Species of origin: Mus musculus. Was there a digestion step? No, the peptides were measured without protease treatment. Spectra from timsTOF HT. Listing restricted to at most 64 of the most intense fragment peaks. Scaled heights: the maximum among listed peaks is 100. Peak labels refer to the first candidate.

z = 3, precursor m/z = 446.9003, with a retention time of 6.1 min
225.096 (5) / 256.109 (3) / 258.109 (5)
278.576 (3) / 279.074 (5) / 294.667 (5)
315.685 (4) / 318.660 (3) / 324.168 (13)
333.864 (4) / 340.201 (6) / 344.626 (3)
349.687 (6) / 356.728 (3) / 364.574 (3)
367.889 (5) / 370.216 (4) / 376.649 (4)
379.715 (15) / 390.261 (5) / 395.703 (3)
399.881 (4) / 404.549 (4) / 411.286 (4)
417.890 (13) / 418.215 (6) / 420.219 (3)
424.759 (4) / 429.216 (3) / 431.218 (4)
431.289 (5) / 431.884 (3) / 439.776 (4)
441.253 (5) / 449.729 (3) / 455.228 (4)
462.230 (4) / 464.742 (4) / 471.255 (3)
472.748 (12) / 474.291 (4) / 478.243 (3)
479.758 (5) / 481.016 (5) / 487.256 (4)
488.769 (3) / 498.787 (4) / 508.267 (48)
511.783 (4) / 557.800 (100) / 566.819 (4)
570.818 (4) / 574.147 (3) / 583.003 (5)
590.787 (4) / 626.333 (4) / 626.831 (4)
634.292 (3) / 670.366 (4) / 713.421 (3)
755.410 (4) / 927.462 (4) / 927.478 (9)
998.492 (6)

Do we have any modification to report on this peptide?
No, nothing to report.

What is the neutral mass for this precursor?
M = (m/z − 1.00728) × 3 = 1337.679 Da.

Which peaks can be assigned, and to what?
y5^2 = 315.685, y7^2 = 379.715, y9^2 = 472.748, y10^2 = 508.267, y11^2 = 557.800, y12^2 = 626.333, y12^3 = 417.890, b2 = 225.096, b3 = 324.168, y6-17 = 670.366, y9-17 = 927.462, y10-17 = 998.492, b7-18 = 634.292, int AGE = 258.109, y12^2 isotope = 626.831

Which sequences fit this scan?
SHVAGEAGRRLEG [0.99]